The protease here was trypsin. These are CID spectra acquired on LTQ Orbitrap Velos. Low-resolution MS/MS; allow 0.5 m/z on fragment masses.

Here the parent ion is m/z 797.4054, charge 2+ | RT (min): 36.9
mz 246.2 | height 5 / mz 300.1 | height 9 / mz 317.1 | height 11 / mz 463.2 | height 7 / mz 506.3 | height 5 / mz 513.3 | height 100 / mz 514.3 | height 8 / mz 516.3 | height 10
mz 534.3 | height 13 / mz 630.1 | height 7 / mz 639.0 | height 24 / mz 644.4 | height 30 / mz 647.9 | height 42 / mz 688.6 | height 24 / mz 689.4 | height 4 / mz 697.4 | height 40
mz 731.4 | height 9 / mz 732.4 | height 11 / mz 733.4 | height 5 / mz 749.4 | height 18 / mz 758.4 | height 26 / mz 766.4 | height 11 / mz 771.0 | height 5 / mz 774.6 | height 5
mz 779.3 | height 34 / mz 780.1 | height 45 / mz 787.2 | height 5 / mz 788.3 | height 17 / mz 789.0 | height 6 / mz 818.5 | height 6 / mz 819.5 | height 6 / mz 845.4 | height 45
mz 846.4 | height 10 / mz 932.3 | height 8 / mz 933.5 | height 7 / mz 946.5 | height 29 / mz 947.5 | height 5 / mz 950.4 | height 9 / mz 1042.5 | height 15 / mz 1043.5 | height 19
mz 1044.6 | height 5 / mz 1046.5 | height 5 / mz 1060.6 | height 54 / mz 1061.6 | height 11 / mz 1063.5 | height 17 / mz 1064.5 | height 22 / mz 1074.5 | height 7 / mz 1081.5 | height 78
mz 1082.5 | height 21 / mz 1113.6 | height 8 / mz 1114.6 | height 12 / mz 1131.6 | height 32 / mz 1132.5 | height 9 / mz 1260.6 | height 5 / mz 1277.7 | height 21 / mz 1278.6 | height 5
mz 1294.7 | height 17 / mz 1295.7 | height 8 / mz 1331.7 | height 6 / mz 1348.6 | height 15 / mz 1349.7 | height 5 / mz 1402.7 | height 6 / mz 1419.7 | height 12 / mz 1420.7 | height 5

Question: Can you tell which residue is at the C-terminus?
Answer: Arginine [R].

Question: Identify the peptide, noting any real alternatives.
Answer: SIVYANTSNMPVAAR (firm, 99%)

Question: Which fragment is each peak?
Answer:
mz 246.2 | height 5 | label y(2) / mz 300.1 | height 9 | label b(3) or y(3)-NH3 / mz 317.1 | height 11 | label y(3) / mz 463.2 | height 7 | label b(4) / mz 506.3 | height 5 | label a(5) / mz 513.3 | height 100 | label y(5) / mz 514.3 | height 8 | label y(5) isotope / mz 516.3 | height 10 | label b(5)-H2O
mz 534.3 | height 13 | label b(5) / mz 630.1 | height 7 | label n/a / mz 639.0 | height 24 | label y(12)-H2O++ / mz 644.4 | height 30 | label y(6) / mz 647.9 | height 42 | label y(12)++ / mz 688.6 | height 24 | label n/a / mz 689.4 | height 4 | label n/a / mz 697.4 | height 40 | label y(13)++
mz 731.4 | height 9 | label b(7)-H2O / mz 732.4 | height 11 | label b(7)-NH3 / mz 733.4 | height 5 | label b(7)-NH3 isotope / mz 749.4 | height 18 | label b(7) / mz 758.4 | height 26 | label y(7) / mz 766.4 | height 11 | label n/a / mz 771.0 | height 5 | label n/a / mz 774.6 | height 5 | label n/a
mz 779.3 | height 34 | label n/a / mz 780.1 | height 45 | label n/a / mz 787.2 | height 5 | label n/a / mz 788.3 | height 17 | label p-H2O++ / mz 789.0 | height 6 | label n/a / mz 818.5 | height 6 | label b(8)-H2O / mz 819.5 | height 6 | label b(8)-NH3 / mz 845.4 | height 45 | label y(8)
mz 846.4 | height 10 | label y(8) isotope / mz 932.3 | height 8 | label n/a / mz 933.5 | height 7 | label n/a / mz 946.5 | height 29 | label y(9) / mz 947.5 | height 5 | label y(9) isotope / mz 950.4 | height 9 | label b(9) / mz 1042.5 | height 15 | label y(10)-H2O / mz 1043.5 | height 19 | label y(10)-NH3
mz 1044.6 | height 5 | label y(10)-NH3 isotope / mz 1046.5 | height 5 | label n/a / mz 1060.6 | height 54 | label y(10) / mz 1061.6 | height 11 | label y(10) isotope / mz 1063.5 | height 17 | label b(10)-H2O / mz 1064.5 | height 22 | label b(10)-NH3 / mz 1074.5 | height 7 | label n/a / mz 1081.5 | height 78 | label b(10)
mz 1082.5 | height 21 | label b(10) isotope / mz 1113.6 | height 8 | label y(11)-H2O / mz 1114.6 | height 12 | label y(11)-NH3 / mz 1131.6 | height 32 | label y(11) / mz 1132.5 | height 9 | label y(11) isotope / mz 1260.6 | height 5 | label b(12)-NH3 / mz 1277.7 | height 21 | label b(12) / mz 1278.6 | height 5 | label b(12) isotope
mz 1294.7 | height 17 | label y(12) / mz 1295.7 | height 8 | label y(12) isotope / mz 1331.7 | height 6 | label b(13)-NH3 / mz 1348.6 | height 15 | label b(13) / mz 1349.7 | height 5 | label b(13) isotope / mz 1402.7 | height 6 | label b(14)-NH3 / mz 1419.7 | height 12 | label b(14) / mz 1420.7 | height 5 | label b(14) isotope

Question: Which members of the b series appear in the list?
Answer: b4, b5, b7, b9, b10, b12, b13 and b14.

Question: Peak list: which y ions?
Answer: y2, y3, y5, y6, y7, y8, y9, y10, y11, y12 and y13.